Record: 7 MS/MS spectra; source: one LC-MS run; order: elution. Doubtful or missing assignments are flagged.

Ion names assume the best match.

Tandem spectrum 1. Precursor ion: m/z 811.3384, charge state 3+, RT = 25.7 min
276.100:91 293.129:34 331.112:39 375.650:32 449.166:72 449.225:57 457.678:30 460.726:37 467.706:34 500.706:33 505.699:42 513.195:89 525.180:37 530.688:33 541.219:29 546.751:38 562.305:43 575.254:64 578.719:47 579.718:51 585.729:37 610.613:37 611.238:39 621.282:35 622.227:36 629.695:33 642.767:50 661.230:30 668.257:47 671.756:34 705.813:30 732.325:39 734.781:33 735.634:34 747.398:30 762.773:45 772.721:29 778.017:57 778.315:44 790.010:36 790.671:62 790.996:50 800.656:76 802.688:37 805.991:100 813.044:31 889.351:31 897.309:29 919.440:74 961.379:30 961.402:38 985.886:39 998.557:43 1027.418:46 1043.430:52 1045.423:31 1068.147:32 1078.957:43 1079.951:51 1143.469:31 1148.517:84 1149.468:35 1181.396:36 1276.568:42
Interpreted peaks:
mz,ion
449.225,y4
562.305,y5
747.398,y8
919.440,y10
1148.517,y13
1276.568,y14
622.227,b5
897.309,b7
Likeliest peptide: MQAQM[Dioxidation]QM[Oxidation]QMQGGDGDGGALGHHV, probability 25%; M[Dioxidation]QAQMQM[Oxidation]QMQGGDGDGGALGHHV, probability 5%
The site of the modification is ambiguous.

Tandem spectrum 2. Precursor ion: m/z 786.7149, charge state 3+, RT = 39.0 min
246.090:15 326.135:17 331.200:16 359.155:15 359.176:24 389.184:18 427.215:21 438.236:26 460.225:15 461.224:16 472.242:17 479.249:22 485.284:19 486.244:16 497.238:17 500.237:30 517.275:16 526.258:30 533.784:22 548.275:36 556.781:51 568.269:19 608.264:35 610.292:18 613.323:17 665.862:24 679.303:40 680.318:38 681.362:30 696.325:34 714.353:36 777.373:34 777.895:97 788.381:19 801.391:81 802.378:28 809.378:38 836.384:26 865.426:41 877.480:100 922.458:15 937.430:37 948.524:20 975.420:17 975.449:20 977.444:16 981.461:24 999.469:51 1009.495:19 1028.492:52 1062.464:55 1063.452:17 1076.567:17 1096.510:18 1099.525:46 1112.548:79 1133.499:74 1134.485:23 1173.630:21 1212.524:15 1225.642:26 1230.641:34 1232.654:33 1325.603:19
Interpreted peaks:
mz,ion
485.284,y4
714.353,y6
801.391,y7
975.420,y8
1062.464,y9
1133.499,y10
999.469,b9
500.237,b9++
1112.548,b10
556.781,b10++
1225.642,b11
613.323,b11++
937.430,b17++
981.461,b9-H2O
Likeliest peptide: MVRPNQDGTLIASC[Propionamide]SNDQT[Dehydrated]VR, probability 35%

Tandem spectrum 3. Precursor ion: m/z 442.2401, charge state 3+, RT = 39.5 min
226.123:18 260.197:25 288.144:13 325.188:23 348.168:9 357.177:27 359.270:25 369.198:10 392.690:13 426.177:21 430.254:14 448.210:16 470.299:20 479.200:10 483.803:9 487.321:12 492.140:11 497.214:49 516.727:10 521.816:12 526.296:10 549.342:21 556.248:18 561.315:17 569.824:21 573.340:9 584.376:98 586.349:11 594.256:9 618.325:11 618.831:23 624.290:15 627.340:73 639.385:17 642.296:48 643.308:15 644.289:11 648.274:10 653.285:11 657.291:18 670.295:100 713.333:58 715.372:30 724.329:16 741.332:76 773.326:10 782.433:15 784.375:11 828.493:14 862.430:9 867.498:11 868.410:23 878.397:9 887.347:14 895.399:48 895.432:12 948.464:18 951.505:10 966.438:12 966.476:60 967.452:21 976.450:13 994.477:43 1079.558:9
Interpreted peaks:
mz,ion
260.197,y2
359.270,y3
487.321,y4
584.376,y5
828.493,y7
569.824,y10++
627.340,y11++
497.214,b5
594.256,b6
741.332,b7
966.438,b9
470.299,y4-NH3
561.315,y10-NH3++
618.325,y11-H2O++
618.831,y11-NH3++
479.200,b5-H2O
713.333,a7
325.188,int PQV
Likeliest peptide: ADD[Dehydrated]GRPFPQVIK, probability 80%

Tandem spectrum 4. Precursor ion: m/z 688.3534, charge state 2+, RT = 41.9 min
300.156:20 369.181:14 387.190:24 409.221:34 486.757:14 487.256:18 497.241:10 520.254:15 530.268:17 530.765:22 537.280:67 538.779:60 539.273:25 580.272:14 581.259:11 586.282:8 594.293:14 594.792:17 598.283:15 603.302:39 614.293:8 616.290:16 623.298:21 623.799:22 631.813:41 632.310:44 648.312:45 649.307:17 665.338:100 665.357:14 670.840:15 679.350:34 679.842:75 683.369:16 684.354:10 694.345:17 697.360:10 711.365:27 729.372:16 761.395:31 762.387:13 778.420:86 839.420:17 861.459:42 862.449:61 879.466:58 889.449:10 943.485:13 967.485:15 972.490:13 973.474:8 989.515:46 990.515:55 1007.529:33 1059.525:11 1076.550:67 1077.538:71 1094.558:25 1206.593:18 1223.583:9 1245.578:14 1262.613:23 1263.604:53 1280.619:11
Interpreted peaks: none
Likeliest peptide: no peptide assigned

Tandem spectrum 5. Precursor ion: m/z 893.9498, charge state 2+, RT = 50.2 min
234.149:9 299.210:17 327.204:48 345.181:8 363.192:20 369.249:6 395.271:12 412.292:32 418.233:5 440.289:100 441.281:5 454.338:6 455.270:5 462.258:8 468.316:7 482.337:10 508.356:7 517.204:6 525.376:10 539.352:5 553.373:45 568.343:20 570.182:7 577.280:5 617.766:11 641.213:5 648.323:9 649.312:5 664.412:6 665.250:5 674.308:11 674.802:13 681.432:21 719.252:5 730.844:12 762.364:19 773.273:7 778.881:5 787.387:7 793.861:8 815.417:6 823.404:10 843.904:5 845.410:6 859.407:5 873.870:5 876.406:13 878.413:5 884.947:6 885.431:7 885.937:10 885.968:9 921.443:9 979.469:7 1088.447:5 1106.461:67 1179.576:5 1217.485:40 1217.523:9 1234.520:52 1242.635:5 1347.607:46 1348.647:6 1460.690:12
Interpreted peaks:
mz,ion
234.149,y2
363.192,y3
462.258,y4
577.280,y5
648.323,y6
762.364,y7
876.406,y8
1106.461,y10
1234.520,y11
617.766,y11++
1347.607,y12
674.308,y12++
1460.690,y13
730.844,y13++
787.387,y14++
327.204,b4
440.289,b5
553.373,b6
681.432,b7
345.181,y3-H2O
1088.447,y10-H2O
1217.485,y11-NH3
778.881,y14-NH3++
664.412,b7-NH3
299.210,a4
412.292,a5
525.376,a6
884.947,precursor-H2O++
885.431,precursor-NH3++
369.249,int AALL
468.316,int LLLQ
885.937,precursor-NH3++ iso1
Likeliest peptide: AAALLLQN[Deamidated]DNNADVESK, probability 90%; AAALLLQNDN[Deamidated]NADVESK, probability 5%
The site of the modification is ambiguous.
PTMs: deamidation on N8
Precursor mass error: +5.9 ppm
Source protein: Ankyrin-3 (ANK3, Q12955)
Residues: 217-233

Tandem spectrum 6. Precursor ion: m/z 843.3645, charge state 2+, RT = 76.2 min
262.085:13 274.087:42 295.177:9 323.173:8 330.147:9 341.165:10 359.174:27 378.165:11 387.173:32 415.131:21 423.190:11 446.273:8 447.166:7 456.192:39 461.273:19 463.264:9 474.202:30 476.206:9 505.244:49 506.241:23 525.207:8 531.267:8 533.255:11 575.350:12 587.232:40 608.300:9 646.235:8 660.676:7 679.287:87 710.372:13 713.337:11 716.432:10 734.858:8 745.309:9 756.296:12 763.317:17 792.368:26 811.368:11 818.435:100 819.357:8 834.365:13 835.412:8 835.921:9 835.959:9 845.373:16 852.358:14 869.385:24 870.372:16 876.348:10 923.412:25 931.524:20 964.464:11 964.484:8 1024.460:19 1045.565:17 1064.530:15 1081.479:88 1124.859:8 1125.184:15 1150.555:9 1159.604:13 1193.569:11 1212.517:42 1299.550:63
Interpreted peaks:
mz,ion
505.244,y4
679.287,y5
792.368,y6
923.412,y7
1024.460,y8
1081.479,y9
1212.517,y10
1299.550,y11
274.087,b3
387.173,b4
474.202,b5
763.317,b8
456.192,b5-H2O
587.232,b6-H2O
745.309,b8-H2O
876.348,b9-H2O
359.174,a4
834.365,precursor-H2O++
Likeliest peptide: [Formyl]-GMGLSMGTMIC[Propionamide]GWDK, probability 90%
PTMs: formylation on the N-terminus and propionamide on C11
Precursor mass error: +3.7 ppm
Source protein: Proteasome subunit beta type-5 (PSMB5, P28074)
Residues: 151-165

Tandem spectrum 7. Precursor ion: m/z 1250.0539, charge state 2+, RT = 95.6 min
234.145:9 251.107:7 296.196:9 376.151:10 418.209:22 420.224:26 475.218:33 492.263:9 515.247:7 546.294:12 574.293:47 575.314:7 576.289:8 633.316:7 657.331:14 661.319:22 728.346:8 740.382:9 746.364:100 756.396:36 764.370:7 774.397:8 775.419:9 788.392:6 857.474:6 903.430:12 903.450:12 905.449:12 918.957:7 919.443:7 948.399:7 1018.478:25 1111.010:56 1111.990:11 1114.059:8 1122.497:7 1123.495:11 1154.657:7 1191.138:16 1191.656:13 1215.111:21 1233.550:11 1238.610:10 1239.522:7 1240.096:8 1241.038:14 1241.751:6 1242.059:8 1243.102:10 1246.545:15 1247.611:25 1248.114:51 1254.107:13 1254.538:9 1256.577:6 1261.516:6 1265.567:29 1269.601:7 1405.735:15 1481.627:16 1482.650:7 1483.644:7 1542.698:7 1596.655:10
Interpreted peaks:
mz,ion
234.145,y2
420.224,y3
764.370,y6
1122.497,y9
1481.627,y12
1596.655,y13
1111.010,y19++
376.151,b3
475.218,b4
574.293,b5
661.319,b6
774.397,b7
903.450,b8
1018.478,b9
746.364,y6-H2O
756.396,b7-H2O
251.107,a2
546.294,a5
1241.038,precursor-H2O++
296.196,int PVV
Likeliest peptide: DYPVVSIEDPFDQDDW[Oxidation]AAWSK, probability 70%

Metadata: The origin of the sample is Homo sapiens. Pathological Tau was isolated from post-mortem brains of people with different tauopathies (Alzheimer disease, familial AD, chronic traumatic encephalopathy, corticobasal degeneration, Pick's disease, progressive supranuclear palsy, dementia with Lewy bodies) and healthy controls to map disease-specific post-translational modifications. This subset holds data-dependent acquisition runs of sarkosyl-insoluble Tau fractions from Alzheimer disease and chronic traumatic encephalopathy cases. The sample: material: cerebral cortex; clinical group: chronic traumatic encephalopathy; extract: sarkosyl-insoluble fraction. Protease used: trypsin. Instrument | timsTOF Pro.